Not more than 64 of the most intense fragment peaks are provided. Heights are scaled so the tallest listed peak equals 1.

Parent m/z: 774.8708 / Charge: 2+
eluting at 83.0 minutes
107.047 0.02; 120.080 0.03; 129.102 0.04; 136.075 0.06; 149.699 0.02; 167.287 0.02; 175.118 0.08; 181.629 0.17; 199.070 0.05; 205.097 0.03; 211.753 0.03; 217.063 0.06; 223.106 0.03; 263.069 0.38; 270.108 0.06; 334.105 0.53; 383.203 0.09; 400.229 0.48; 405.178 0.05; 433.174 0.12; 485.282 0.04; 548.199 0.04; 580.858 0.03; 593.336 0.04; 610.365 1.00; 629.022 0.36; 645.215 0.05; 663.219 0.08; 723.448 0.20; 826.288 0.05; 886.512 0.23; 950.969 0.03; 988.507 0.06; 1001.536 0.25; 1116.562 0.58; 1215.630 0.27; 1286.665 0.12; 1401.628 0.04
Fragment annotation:
m/z 175.118: y1
m/z 400.229: y3
m/z 610.365: y5
m/z 723.448: y6
m/z 886.512: y7
m/z 1001.536: y8
m/z 1116.562: y9
m/z 1215.630: y10
m/z 1286.665: y11
m/z 263.069: b2
m/z 334.105: b3
m/z 433.174: b4
m/z 548.199: b5
m/z 663.219: b6
m/z 826.288: b7
m/z 383.203: y3-NH3
m/z 593.336: y5-NH3
m/z 199.070: b2-CH4SO
m/z 270.108: b3-CH4SO
m/z 645.215: b6-H2O
m/z 405.178: a4
m/z 136.075: imm Y
Interpretation: M(ox)DAVDDYIPIPQR, firm, 99%
Modifications: oxidation on M1
Chemical formula: C67H105N17O23S
Calculated monoisotopic mass: 1547.7290 Da
Bond coverage: 9 of 12
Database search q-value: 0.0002
Order taken from the database: M1-D2, P9-I10, P11-Q12

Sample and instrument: The sample originates from Arabidopsis thaliana. Sample conditions: genotype: DCS2 overexpression (YFP tag); treatment: immunoprecipitation bait DCS2 (YFP tag). Digestion protease: trypsin. The fragmentation method was HCD, and the measurements were made on Orbitrap Fusion.